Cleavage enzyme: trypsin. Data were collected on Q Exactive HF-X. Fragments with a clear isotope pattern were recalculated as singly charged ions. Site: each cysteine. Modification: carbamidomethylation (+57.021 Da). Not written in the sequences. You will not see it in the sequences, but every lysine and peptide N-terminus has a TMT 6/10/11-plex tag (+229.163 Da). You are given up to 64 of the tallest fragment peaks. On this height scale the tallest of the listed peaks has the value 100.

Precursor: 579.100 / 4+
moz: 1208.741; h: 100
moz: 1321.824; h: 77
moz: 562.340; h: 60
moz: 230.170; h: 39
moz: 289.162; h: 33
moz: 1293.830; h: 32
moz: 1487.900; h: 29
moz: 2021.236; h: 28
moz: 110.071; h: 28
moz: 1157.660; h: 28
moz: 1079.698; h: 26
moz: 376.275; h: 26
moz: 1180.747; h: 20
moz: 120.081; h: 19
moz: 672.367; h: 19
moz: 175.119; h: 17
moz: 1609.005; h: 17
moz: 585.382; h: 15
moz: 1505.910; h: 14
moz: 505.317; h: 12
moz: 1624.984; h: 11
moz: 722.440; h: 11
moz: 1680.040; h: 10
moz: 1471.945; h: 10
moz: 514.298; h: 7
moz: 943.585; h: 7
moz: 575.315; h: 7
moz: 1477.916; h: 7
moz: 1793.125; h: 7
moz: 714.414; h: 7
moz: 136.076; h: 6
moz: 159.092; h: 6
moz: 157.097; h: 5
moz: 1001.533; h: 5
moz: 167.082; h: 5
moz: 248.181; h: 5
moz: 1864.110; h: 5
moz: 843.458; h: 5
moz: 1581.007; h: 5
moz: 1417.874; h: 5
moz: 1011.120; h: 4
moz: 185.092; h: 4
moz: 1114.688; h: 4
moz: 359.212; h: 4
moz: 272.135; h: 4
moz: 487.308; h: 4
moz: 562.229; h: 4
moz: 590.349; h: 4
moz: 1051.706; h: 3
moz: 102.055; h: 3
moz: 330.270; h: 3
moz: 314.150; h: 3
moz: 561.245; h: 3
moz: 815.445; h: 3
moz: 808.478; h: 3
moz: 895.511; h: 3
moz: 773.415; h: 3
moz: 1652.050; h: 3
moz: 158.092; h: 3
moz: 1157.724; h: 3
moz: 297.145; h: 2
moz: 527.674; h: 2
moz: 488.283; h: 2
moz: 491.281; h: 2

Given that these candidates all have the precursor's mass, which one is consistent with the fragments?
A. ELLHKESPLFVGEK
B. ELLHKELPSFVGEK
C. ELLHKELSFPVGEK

Answer: B
Matched b and y ions stand at 10 for A, 12 for B and 9 for C.

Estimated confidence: near certain
Fragment assignments: 376.28 = y1 +K | 505.32 = y2 +E | 562.34 = y3 +G | 808.48 = y5 +FV | 895.51 = y6 +S | 359.21 = b1 +E | 585.38 = b3 +LL | 722.44 = b4 +H | 1079.70 = b5 +K | 1208.74 = b6 +E | 1321.82 = b7 +L | 1505.91 = b9 +PS | 487.31 = y2-H2O | 1487.90 = b9-H2O | 1051.71 = a5 | 1180.75 = a6 | 1293.83 = a7 | 1477.92 = a9 | 157.10 = int. VG | 167.08 = int. PS-H2O | 185.09 = int. PS | 102.06 = E immonium | 110.07 = H immonium | 120.08 = F immonium | 230.17 = intact tag